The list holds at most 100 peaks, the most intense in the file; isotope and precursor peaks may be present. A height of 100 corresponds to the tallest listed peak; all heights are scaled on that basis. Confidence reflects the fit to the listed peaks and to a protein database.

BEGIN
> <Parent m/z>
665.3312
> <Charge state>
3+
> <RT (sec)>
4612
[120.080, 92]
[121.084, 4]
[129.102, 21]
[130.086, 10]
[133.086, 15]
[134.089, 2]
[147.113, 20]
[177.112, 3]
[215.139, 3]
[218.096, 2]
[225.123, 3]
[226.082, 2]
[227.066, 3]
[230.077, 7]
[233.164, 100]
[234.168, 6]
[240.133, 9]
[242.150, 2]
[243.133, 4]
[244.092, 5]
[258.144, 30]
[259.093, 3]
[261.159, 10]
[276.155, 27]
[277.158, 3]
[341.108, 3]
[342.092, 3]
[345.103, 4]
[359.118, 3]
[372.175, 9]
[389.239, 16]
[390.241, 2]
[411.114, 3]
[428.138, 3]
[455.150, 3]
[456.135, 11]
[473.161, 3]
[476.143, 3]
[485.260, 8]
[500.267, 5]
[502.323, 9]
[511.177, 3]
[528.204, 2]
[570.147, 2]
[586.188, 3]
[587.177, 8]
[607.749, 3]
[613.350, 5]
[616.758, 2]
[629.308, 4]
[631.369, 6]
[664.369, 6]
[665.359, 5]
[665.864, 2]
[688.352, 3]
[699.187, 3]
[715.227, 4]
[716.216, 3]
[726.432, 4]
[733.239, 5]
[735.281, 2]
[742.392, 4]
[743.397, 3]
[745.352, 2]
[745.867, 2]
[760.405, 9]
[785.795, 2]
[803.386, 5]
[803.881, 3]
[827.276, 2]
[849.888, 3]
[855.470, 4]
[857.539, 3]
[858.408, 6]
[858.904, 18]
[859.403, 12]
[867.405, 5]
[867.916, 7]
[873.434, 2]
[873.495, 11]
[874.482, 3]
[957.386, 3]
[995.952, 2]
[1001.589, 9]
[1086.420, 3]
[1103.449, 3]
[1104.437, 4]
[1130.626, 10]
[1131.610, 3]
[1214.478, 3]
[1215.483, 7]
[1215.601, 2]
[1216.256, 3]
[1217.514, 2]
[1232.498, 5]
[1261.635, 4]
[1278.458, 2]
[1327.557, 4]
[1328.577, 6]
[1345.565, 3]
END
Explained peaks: 120.080 (immonium F), 121.084 (immonium F iso1), 129.102 (y1-H2O), 130.086 (y1-NH3), 147.113 (y1), 215.139 (int LE-CO), 225.123 (int LE-H2O), 230.077 (int DN), 233.164 (a2), 234.168 (a2 iso1), 242.150 (int IQ), 243.133 (int LE), 244.092 (int QD), 258.144 (y2-H2O), 259.093 (int EE), 261.159 (b2), 276.155 (y2), 277.158 (y2 iso1), 345.103 (int DDN), 359.118 (int QDD), 372.175 (int LEE), 389.239 (y3), 390.241 (y3 iso1), 473.161 (int QDDN), 476.143 (int DDNM), 485.260 (int LEEI), 500.267 (int EKLE), 502.323 (y4), 613.350 (y5-H2O), 631.369 (y5), 688.352 (y11++), 742.392 (y6-H2O), 743.397 (y6-H2O iso1), 745.867 (y12++), 760.405 (y6), 803.386 (b13++), 803.881 (b13++ iso1), 855.470 (y7-H2O), 858.408 (y14-H2O++), 858.904 (y14-NH3++), 859.403 (y14-NH3++ iso1), 867.405 (y14++), 873.495 (y7), 1001.589 (y8), 1130.626 (y9)
Ranking: {"FIQDDNMEKLEEIIEK": "99%"}
Mods: none
Elemental formula: C87H140N20O31S
Calculated mass: 1992.9714 Da
Bonds covered: 12 of 15
Source protein: Cytochrome P450 4X1 (CYP4X1, Q8N118)
Position in protein: 60-75
Protein's organism: Homo sapiens

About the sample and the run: The sample material stems from Homo sapiens. Sample details: clinical group: histologically normal; time: adult; material: prostate; extract: basic reversed-phase peptide fractionation; method: basic reversed-phase fractionation, LTQ Orbitrap Elite; fraction: 05. Cleaved with trypsin. Fragmentation: HCD.